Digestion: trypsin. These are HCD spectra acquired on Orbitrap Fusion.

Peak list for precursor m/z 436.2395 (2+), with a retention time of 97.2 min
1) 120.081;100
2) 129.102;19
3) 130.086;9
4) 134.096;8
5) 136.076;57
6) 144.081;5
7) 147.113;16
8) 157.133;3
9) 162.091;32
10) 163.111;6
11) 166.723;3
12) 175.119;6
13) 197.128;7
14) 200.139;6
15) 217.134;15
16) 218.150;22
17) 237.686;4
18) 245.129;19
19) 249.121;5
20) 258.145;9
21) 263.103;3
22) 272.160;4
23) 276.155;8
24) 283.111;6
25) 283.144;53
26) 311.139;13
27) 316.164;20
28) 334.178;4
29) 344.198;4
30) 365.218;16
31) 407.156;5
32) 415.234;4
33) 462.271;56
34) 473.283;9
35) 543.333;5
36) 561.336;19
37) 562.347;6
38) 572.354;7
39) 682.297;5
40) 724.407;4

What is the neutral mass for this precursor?
The calculation (m/z − 1.00728) × 2 returns 870.464 Da.

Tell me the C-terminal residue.
Lysine, i.e. K.

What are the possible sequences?
FYVPFAK (99%)

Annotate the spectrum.
120.08 [imm(F)]; 129.10 [y1-H2O]; 130.09 [y1-NH3]; 136.08 [imm(Y)]; 147.11 [y1]; 197.13 [int. VP]; 200.14 [y2-H2O]; 217.13 [int. PF-CO]; 218.15 [y2]; 245.13 [int. PF]; 283.14 [a2]; 311.14 [b2]; 316.16 [int. PFA]; 344.20 [int. VPF]; 365.22 [y3]; 415.23 [int. VPFA]; 462.27 [y4]; 561.34 [y5]; 724.41 [y6]